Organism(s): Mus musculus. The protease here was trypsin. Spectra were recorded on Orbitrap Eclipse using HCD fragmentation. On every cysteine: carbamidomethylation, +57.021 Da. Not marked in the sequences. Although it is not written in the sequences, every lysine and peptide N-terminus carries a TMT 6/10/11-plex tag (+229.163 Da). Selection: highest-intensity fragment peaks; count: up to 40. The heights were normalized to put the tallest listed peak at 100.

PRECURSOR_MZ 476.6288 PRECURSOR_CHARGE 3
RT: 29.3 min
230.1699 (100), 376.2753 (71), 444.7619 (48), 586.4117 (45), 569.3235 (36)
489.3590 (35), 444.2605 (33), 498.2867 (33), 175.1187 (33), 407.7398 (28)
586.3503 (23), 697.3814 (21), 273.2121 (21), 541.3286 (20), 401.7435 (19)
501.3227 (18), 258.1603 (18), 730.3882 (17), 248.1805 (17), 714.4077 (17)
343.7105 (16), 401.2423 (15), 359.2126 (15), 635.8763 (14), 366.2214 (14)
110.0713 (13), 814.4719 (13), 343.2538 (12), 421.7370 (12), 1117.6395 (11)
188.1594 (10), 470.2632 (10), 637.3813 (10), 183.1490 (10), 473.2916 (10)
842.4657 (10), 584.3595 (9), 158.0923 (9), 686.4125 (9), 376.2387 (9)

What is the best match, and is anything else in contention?
- ERAQQPLK | very high

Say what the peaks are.
230.1699 [tag ion] | 258.1603 [b2++] | 359.2126 [b1+] | 376.2753 [y1+] | 421.7370 [b5++] | 470.2632 [b6++] | 489.3590 [y2+] | 498.2867 [b2-NH3+] | 569.3235 [b3-NH3+] | 586.3503 [b3+] | 586.4117 [y3+] | 686.4125 [a4+] | 697.3814 [b4-NH3+] | 714.4077 [b4+] | 814.4719 [a5+] | 842.4657 [b5+]